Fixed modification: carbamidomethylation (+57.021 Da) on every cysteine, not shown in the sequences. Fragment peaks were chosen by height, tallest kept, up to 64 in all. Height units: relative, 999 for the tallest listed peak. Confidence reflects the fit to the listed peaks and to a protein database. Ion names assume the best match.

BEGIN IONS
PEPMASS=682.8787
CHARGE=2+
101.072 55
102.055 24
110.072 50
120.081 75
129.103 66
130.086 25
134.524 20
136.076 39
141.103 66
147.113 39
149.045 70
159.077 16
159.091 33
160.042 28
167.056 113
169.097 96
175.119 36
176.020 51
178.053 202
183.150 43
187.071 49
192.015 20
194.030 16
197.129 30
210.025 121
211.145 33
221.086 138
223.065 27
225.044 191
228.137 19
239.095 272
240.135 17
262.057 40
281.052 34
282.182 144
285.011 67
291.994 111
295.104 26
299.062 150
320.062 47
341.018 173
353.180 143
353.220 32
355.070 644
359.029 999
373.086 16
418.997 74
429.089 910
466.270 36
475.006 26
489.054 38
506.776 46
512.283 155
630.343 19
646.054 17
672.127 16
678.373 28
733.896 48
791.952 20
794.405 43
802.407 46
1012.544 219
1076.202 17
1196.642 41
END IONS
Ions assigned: 175.12: y1 +R; 802.41: y7; 1012.54: y9 +PL; 506.78: y9²⁺; 169.10: b2 +AP; 282.18: b3 +L; 353.22: b4 +A; 141.10: a2; 101.07: imm. Q; 102.06: imm. E
Sequences that fit:
- APLAPLGAEQLER	probable, 90%
Chemical formula: C60H101N17O19
Cleavages seen: 5 of 12
Residues the ladder does not order: A1-P2, P5-L6, G7-E12

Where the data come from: Proteins were cut into peptides with trypsin. The spectra were recorded on Orbitrap Fusion. Processing: isotope clusters collapsed and converted to charge 1; other peaks left as measured.